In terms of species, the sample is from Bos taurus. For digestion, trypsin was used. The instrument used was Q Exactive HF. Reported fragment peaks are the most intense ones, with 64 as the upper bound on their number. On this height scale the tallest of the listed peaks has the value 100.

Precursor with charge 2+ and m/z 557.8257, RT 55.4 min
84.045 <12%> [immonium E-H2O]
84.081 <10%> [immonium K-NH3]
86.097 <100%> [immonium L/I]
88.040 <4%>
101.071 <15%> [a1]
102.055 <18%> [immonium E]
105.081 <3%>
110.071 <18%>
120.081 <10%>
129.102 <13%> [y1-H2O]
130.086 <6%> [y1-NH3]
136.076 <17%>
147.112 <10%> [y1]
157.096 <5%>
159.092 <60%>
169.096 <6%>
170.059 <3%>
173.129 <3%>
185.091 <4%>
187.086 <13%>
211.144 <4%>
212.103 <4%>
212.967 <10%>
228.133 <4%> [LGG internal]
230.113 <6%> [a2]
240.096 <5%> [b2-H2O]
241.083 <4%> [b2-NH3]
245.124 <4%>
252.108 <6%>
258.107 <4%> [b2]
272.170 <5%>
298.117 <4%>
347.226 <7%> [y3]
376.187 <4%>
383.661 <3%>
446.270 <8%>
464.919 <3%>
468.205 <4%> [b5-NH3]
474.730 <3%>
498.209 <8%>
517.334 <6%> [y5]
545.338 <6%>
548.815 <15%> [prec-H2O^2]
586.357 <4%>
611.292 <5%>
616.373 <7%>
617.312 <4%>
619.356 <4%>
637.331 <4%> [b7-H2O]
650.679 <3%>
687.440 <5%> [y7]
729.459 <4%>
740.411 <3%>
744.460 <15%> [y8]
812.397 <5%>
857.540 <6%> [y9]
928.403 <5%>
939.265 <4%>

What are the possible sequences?
QELGGLGISIK (0.99)